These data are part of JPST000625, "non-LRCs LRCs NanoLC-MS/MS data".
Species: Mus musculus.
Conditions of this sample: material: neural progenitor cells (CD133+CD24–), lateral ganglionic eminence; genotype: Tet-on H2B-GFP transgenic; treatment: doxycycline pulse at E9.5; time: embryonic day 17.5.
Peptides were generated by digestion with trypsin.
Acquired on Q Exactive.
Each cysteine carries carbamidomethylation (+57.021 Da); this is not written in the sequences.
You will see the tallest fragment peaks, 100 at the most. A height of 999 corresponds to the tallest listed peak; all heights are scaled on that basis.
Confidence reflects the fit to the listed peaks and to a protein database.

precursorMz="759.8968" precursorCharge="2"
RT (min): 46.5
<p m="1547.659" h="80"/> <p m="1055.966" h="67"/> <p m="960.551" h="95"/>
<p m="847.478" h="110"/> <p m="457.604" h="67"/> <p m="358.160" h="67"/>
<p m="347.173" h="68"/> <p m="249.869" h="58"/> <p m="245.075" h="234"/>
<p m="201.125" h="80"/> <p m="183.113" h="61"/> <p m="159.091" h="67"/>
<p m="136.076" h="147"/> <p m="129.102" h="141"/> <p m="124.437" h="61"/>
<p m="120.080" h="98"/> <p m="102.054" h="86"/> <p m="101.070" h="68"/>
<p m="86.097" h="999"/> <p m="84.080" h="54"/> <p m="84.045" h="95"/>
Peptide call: EDINSLCLTVVQK
Certainty: fairly confident, 90%
Not ruled out: none in contention
PTMs: only the fixed ones | Molecular formula: C64H111N17O23S | Calculated mass: 1517.7759 Da | Bond coverage: 4 of 12 | Protein match: Hydroxymethylglutaryl-CoA synthase, cytoplasmic (Hmgcs1, Q8JZK9) | Location: 63-75 | Taxon: Mus musculus | Observed mass: 1517.779 Da | Residues whose order the peaks leave open: E1-D2, N4-S5, C7-K13
Ions assigned: y(7) (847.478); y(8) (960.551); b(2) (245.075); b(3) (358.160); y(1)-H2O (129.102); a(1) (102.054); int SL-H2O (183.113); int SL (201.125); imm. E-H2O (84.045); imm. K-NH3 (84.080); imm. L/I (86.097); imm. Q (101.070)